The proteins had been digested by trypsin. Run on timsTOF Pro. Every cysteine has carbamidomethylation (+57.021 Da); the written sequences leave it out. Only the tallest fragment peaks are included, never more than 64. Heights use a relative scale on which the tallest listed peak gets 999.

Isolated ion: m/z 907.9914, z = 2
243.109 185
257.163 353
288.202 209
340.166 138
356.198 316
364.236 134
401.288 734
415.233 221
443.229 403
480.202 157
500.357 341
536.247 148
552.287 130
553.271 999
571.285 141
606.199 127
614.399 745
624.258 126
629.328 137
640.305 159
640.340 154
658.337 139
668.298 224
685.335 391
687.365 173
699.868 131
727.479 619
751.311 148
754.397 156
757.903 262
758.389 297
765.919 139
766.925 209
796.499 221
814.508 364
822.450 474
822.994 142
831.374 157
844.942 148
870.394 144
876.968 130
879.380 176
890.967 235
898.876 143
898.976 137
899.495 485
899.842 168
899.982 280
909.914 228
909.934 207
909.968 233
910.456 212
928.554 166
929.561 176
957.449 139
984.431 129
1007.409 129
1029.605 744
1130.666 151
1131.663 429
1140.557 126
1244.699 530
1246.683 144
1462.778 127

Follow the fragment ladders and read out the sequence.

The precursor at m/z 907.9914 with charge 2+ has a neutral mass of 1813.968 Da.

Reading from the C-terminal end, the y series starts at water plus a proton (19.018):
y2 288.202: +269.184 = a gap that fits L/I + R (order open)
y3 401.288: +113.086 = L/I
y4 500.357: +99.069 = V
y5 614.399: +114.042 = N
y6 727.479: +113.080 = L/I
y7 814.508: +87.029 = S
y8 928.554: +114.046 = N
y9 1029.605: +101.051 = T
y10 1130.666: +101.061 = T
y11 1244.699: +114.033 = N
Final y -> MH+: 570.28 = an unresolved gap

The b ladder begins at 1.007 (a proton) and is read from the N-terminus:
b? 356.198: +355.191 = an unresolved gap
b? 443.229: +87.031 = S
b? 571.285: +128.056 = Q
b? 685.335: +114.050 = N

The steps fix [355.191]SQNTTNSLNVL[269.184], where a mass stands for residues that they leave open. Mass does not tell L from I, so L stands for either.

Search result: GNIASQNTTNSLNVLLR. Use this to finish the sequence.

355.191 = GNIA (calculated 355.186)
269.184 = LR (calculated 269.185)
The whole peptide comes to 1813.965 Da, against 1813.968 measured.

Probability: 0.99
Identified fragments: 288.20 y2, 401.29 y3, 500.36 y4, 614.40 y5, 727.48 y6, 814.51 y7, 928.55 y8, 1029.61 y9, 1130.67 y10, 1244.70 y11, 765.92 y14^2, 822.45 y15^2, 356.20 b4, 443.23 b5, 571.29 b6, 685.34 b7, 796.50 y7-H2O, 553.27 b6-H2O, 668.30 b7-NH3, 870.39 b9-NH3, 984.43 b10-NH3, 257.16 a3, 415.23 a5, 898.98 precursor-H2O^2, 243.11 internal QN, 929.56 y8 isotope